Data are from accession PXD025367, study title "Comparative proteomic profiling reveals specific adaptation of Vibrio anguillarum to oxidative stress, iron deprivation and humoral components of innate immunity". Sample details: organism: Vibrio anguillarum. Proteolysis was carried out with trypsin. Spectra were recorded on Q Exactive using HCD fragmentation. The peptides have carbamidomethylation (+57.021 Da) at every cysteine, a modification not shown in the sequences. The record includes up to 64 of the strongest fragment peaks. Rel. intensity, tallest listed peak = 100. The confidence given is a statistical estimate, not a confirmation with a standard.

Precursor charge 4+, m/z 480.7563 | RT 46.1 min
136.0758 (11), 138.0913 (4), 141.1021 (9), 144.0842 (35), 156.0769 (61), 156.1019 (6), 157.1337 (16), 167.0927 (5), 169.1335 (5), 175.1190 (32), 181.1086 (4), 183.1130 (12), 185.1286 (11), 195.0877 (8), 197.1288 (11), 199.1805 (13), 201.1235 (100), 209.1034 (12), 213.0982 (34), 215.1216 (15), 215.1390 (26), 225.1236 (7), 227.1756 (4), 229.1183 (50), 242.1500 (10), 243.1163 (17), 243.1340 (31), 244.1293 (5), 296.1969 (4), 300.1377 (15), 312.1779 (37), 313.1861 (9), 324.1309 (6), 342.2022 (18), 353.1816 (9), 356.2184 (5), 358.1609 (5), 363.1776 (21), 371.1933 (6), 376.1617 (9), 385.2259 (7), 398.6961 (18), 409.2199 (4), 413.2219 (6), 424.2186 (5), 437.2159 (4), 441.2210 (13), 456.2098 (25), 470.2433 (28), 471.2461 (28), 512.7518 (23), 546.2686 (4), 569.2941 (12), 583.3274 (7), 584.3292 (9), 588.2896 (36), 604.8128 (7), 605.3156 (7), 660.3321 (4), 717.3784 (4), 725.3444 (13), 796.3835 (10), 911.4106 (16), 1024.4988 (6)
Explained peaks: 175.12 y1 | 312.18 y2 | 441.22 y3 | 588.29 y4 | 725.34 y5 | 363.18 y5++ | 796.38 y6 | 398.70 y6++ | 911.41 y7 | 456.21 y7++ | 1024.50 y8 | 512.75 y8++ | 569.29 y9++ | 604.81 y10++ | 229.12 b2 | 342.20 b3 | 471.25 b4 | 584.33 b5 | 660.33 y11-NH3++ | 201.12 a2 | 157.13 internal AL-CO | 181.11 internal AH-CO | 185.13 internal AL | 199.18 internal LI-CO | 209.10 internal AH | 215.14 internal IE-CO | 225.12 internal IE-H2O | 227.18 internal LI | 242.15 internal LQ | 243.13 internal IE | 313.19 internal LQA | 324.13 internal DAH | 353.18 internal ELQ-H2O | 356.22 internal LIE | 371.19 internal ELQ | 437.22 internal IDAH | 605.32 y10++ M+1
Interpretation: DLIELQALIDAHFEHR (0.99)
Modified residues: none | Formula: C86H134N24O26 | Error: +3.1 ppm | Matched intensity: 66% | Backbone bonds with an ion: 14 of 15 | Neutral mass: 1918.996 Da | Residues whose order the peaks leave open: D1-L2